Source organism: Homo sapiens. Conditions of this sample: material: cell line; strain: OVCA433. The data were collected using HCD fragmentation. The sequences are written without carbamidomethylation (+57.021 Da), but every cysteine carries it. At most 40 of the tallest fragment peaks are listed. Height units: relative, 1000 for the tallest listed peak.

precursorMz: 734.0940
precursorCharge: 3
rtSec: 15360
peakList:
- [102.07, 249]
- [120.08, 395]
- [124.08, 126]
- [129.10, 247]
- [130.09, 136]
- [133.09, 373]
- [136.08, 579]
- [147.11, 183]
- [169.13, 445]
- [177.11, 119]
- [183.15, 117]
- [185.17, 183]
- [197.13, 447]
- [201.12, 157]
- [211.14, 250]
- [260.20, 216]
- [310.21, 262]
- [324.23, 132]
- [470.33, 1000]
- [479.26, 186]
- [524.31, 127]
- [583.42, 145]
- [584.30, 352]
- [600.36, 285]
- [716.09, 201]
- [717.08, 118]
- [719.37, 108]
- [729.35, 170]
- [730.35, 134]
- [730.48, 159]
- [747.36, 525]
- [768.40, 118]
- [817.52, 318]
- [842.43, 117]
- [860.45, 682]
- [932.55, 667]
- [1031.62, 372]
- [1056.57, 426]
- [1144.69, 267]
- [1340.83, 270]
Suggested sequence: PSGLTQYIPVLVDSFLPLLK [0.99]
PTMs: none
Chemical formula: C106H170N22O28
Monoisotopic mass: 2199.2555 Da
Precursor error: +2.1 ppm
From protein: Stalled ribosome sensor GCN1 (GCN1, Q92616)
Protein positions: 870-889
Order not shown by the fragments: P1-Q6, P9-V10, P17-L18
Peak identities: 120.08 (Imm-F), 129.10 (y1-H2O), 130.09 (y1-NH3), 136.08 (Imm-Y), 147.11 (y1), 169.13 (int PV-CO), 183.15 (int IP-CO), 197.13 (int PV), 211.14 (int IP), 260.20 (y2), 310.21 (int IPV), 324.23 (int LPL), 470.33 (y4), 524.31 (int PVLVD), 583.42 (y5), 584.30 (b6), 719.37 (a7), 729.35 (b7-H2O), 730.35 (b7-NH3), 730.48 (y6), 747.36 (b7), 817.52 (y7), 842.43 (b8-H2O), 860.45 (b8), 932.55 (y8), 1031.62 (y9), 1056.57 (b10), 1144.69 (y10), 1340.83 (y12)